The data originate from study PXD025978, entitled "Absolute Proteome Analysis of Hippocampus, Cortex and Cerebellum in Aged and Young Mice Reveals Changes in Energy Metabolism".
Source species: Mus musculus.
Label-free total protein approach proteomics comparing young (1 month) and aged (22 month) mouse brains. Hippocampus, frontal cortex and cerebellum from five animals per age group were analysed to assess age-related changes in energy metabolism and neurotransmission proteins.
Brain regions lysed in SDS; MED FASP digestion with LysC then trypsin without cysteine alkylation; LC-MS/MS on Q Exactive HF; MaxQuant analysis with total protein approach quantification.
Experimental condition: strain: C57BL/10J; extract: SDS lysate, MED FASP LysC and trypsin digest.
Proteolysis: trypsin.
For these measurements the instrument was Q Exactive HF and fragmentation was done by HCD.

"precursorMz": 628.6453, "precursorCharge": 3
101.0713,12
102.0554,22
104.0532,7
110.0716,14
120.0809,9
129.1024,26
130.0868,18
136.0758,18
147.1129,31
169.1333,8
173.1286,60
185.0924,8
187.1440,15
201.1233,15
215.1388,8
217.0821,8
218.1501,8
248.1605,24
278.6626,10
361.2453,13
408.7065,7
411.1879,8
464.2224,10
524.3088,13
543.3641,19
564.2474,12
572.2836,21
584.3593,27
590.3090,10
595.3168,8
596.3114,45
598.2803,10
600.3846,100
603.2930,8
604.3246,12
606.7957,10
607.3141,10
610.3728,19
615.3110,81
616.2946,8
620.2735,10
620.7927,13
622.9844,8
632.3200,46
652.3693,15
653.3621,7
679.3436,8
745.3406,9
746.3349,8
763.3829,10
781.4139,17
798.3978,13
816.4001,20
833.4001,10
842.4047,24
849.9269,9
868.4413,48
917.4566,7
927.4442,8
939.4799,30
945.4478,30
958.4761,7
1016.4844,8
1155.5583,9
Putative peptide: SIGRSMPSEASEQYLTK - almost certain
Modified residues: none | Formula: C79H130N22O29S | Calculated monoisotopic mass: 1882.9095 Da | Precursor error: +2.4 ppm | Matched intensity: 53% | Bonds covered: 12 of 16 | Protein match: Neuronal cell adhesion molecule (Nrcam, Q810U4) | Measured neutral mass: 1882.914 Da | Residues whose order the peaks leave open: S1-I2, G3-M6
Annotation: y1 = 147.1129 | y2 = 248.1605 | y3 = 361.2453 | y4 = 524.3088 | y5 = 652.3693 | y6 = 781.4139 | y7 = 868.4413 | y8 = 939.4799 | y10 = 1155.5583 | y15^2 = 842.4047 | b2 = 201.1233 | b6 = 632.3200 | b8 = 816.4001 | b8^2 = 408.7065 | b9 = 945.4478 | b10 = 1016.4844 | y1-18 = 129.1024 | y1-17 = 130.0868 | y15-18^2 = 833.4001 | b8-18 = 798.3978 | b9-18 = 927.4442 | b9-18^2 = 464.2224 | a2 = 173.1286 | a6 = 604.3246 | a9 = 917.4566 | PS internal = 185.0924 | LT-28 internal = 187.1440 | LT internal = 215.1388 | SE internal = 217.0821 | Imm-Q = 101.0713 | Imm-E = 102.0554 | Imm-M = 104.0532 | Imm-Y = 136.0758